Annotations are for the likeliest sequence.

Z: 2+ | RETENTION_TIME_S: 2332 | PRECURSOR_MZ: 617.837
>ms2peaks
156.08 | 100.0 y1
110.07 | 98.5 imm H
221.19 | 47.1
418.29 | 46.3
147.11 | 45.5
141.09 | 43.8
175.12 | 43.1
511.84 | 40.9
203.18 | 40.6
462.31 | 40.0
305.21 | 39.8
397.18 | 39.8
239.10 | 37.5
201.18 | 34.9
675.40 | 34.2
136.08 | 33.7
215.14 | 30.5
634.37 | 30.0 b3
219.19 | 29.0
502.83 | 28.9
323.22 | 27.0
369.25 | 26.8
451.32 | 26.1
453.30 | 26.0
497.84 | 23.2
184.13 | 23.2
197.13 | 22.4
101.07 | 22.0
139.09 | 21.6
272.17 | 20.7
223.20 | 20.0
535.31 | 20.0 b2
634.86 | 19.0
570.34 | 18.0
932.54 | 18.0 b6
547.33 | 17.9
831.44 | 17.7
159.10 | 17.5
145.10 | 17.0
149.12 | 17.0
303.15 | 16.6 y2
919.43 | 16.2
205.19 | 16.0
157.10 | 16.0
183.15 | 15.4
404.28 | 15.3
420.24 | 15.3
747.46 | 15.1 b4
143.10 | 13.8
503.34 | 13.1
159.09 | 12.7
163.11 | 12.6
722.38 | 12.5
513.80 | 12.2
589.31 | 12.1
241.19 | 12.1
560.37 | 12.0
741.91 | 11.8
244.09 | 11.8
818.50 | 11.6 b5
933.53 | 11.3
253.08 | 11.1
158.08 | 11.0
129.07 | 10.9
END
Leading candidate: (+304.21)-TEVIANFH 99%
Share of listed intensity explained: 19%
Cleavages seen: 6 of 7
Observed mass: 1233.659 Da

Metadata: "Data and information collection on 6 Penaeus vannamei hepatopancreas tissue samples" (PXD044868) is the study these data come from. organism=Penaeus vannamei. The sample: material: hepatopancreas; treatment: white spot syndrome virus infection; time: 12 h post infection. Enzyme: trypsin. Data were collected on Q Exactive HF.